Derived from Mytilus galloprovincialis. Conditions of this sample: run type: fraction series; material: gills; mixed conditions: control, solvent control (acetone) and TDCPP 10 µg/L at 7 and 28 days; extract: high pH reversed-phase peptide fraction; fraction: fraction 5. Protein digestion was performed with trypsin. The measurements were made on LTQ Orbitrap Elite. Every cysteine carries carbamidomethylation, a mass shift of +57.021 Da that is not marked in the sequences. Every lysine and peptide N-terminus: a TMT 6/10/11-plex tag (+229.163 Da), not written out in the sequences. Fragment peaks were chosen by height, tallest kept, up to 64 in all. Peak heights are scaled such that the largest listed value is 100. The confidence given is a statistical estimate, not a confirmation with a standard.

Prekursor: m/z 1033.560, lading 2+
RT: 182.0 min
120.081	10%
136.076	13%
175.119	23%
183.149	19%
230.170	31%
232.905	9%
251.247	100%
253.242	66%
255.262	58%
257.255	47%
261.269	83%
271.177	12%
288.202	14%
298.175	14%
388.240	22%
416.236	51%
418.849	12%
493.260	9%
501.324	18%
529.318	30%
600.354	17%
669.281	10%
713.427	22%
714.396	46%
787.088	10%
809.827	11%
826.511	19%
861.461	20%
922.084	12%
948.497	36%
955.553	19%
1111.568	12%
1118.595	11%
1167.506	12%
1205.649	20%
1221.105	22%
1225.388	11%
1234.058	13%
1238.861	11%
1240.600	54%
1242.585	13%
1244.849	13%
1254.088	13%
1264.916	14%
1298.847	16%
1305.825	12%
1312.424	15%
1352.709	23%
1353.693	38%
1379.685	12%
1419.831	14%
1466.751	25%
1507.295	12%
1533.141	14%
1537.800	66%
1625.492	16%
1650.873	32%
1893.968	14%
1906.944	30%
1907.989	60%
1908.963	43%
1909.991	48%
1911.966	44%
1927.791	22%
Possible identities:
1. GELANFSYELPISQIR (secure, 99%)
Molecular formula: C91[13C]4H149N22[15N]O28
Calculated mass: 2065.1047 Da
Bonds covered: 12 of 15
Precursor neutral mass: 2065.105 Da
Residues the ladder does not order: G1-E2, P11-S13
Ion assignments: 120.081: F immonium, 136.076: Y immonium, 175.119: y1, 230.170: whole tag, 271.177: y2-NH3, 288.202: y2, 298.175: internal PIS, 388.240: a2, 416.236: b2, 501.324: a3, 529.318: b3, 600.354: b4, 713.427: y6, 714.396: b5, 826.511: y7, 861.461: b6, 948.497: b7, 955.553: y8, 1111.568: b8, 1205.649: y10, 1240.600: b9, 1352.709: y11, 1353.693: b10, 1466.751: y12, 1537.800: y13, 1650.873: b13